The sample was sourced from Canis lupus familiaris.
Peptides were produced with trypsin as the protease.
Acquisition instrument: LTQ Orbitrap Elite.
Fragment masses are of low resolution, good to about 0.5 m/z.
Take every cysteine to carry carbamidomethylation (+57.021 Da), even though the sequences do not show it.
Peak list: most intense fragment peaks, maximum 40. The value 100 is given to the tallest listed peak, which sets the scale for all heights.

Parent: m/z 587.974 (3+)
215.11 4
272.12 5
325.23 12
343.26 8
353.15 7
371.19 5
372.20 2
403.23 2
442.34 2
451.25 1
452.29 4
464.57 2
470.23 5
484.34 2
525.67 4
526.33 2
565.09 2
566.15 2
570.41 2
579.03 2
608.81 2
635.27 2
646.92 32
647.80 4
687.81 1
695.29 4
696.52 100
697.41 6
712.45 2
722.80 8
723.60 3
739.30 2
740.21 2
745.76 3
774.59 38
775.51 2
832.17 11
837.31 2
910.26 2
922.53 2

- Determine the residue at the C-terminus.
  Arginine (R)

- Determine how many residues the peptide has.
  15 residues long.

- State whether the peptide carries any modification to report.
  None to report.

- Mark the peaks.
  [(695.29, "y5"), (646.92, "y10^2"), (696.52, "y11^2"), (745.76, "y12^2"), (774.59, "y13^2"), (832.17, "y14^2"), (215.11, "b2"), (272.12, "b3"), (371.19, "b4"), (353.15, "b4-H2O"), (452.29, "b5-H2O"), (343.26, "a4")]

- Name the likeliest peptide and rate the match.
  VDGVVLEKVQEDEFR
How sure: 99%

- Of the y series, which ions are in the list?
  y5, y10, y11, y12, y13 and y14.

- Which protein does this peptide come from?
  Prostaglandin F2 receptor negative regulator (A0A8C0SDY0), residues 625 to 639 (shared; other genes: 3).